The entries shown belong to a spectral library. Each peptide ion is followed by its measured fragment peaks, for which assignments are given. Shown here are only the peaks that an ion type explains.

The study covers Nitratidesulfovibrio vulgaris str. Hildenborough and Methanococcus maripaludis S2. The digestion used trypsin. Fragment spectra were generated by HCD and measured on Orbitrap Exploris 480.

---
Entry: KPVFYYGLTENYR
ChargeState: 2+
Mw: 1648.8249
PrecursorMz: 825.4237
MZ: [101.11,120.08,136.08,169.13,175.12,197.13,226.16,307.21,308.19,325.22,344.20,452.23,472.29,507.26,581.27,635.36,682.32,761.37,761.88,795.40,798.42,816.42,816.92,852.42,1015.49,1178.55,1325.62,1424.69,1521.74]
i: [0.08,0.19,0.12,0.25,0.11,0.33,0.24,0.48,0.08,0.37,0.31,0.13,0.31,0.12,0.07,0.27,0.20,0.17,0.21,0.11,0.16,0.47,0.70,0.75,1.00,0.75,0.96,0.45,0.49]
assignment: ["a1","F immonium","Y immonium","PV-28 internal","y1","PV internal","b2","b3-18","b3-17","b3","PVF internal","y3","b4","PVFY internal","y4","b5","y5","y12(2+)","y12(2+) M+1","y6","b6","precursor-18(2+)","precursor-17(2+)","y7","y8","y9","y10","y11","y12"]
How sure: confident, 99%

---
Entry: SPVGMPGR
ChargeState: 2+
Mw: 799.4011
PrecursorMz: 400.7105
MZ: [157.10,175.12,185.09,266.15,284.16,312.17,329.19,341.18,357.19,460.24,517.26,616.33,713.38]
i: [0.34,0.34,0.24,0.03,0.04,0.08,0.19,0.04,0.25,0.32,1.00,0.58,0.04]
assignment: ["a2","y1","b2","b3-18","b3","y3-17","y3","b4","y7(2+)","y4","y5","y6","y7"]
How sure: confident, 99%

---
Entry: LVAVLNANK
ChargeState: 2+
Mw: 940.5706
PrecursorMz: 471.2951
MZ: [129.10,130.09,143.12,147.11,171.11,185.17,186.09,213.16,228.14,244.13,261.16,284.20,299.17,332.19,355.27,383.27,413.22,429.21,446.24,542.29,559.32,641.36,658.39,712.40,729.43,828.50]
i: [0.17,0.02,0.07,0.04,0.06,0.83,0.02,0.34,0.03,0.02,0.10,0.14,0.02,0.11,0.02,0.02,0.02,0.03,0.16,0.03,0.28,0.02,0.20,0.05,1.00,0.12]
assignment: ["y1-18","y1-17","VA-28 internal","y1","VA internal","a2","NA internal","b2","LN internal","y2-17","y2","b3","LNA internal","y3","a4","b4","LNAN internal","y4-17","y4","y5-17","y5","y6-17","y6","y7-17","y7","y8"]
How sure: confident, 99%

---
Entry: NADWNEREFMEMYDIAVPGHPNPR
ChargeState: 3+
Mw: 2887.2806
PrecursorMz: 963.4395
MZ: [104.05,110.07,120.08,136.08,158.09,159.09,186.09,261.09,279.10,292.14,301.12,310.67,387.71,410.14,437.24,466.24,483.27,539.18,647.27,677.35,703.28,711.79,757.38,774.40,777.32,873.47,907.36,907.86,916.36,944.51,1162.50,1172.62,1293.54,1335.68,1422.58,1553.63,1831.72]
i: [0.09,0.09,0.06,0.14,0.04,0.02,0.08,0.03,0.03,0.03,0.03,0.04,0.25,0.07,0.05,0.03,0.16,0.03,0.03,0.05,0.04,0.17,0.03,1.00,0.04,0.16,0.02,0.03,0.14,0.21,0.06,0.07,0.07,0.03,0.09,0.03,0.03]
assignment: ["M immonium","H immonium","F immonium","Y immonium","a2","W immonium","b2","ME internal","YD internal","PGH internal","b3","y5(2+)","y7(2+)","MYD internal","y8(2+)","y4-17","y4","EMYD internal","b10(2+)","y6","b11-17(2+)","b11(2+)","y7-17","y7","b12(2+)","y8","b14-18(2+)","b14-18(2+) M+1","b14(2+)","y9","b9","y11","b10","y12","b11","b12","b14"]
How sure: confident, 99%